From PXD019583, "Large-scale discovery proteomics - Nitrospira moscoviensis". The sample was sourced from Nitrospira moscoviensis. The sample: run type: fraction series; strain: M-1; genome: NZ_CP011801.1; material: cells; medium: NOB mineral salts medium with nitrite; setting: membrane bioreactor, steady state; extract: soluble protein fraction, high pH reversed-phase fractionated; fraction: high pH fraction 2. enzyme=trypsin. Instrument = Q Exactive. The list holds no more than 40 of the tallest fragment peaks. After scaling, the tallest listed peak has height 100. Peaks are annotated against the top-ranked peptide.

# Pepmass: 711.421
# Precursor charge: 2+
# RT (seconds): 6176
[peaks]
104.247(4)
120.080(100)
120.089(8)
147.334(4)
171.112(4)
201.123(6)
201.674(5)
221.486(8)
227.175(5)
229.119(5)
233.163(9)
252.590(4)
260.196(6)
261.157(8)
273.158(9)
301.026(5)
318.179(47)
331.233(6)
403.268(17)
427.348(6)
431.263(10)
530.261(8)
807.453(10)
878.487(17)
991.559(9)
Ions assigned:
F immonium: 120.080
b3: 318.179
y8: 878.487
a4: 403.268
y7: 807.453
b4: 431.263
internal-FL-CO: 233.163
internal-FL: 261.157
y3: 331.233
y2: 260.196
internal-TV: 201.123
internal-LI: 227.175
internal-VE: 229.119
b2: 171.112
Putative peptide: LGFLIATVEFALK
Match confidence: high
Theoretical neutral mass: 1420.8330 Da
Share of listed intensity explained: 78%
Bond coverage: 7 of 12
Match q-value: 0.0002
Precursor neutral mass: 1420.827 Da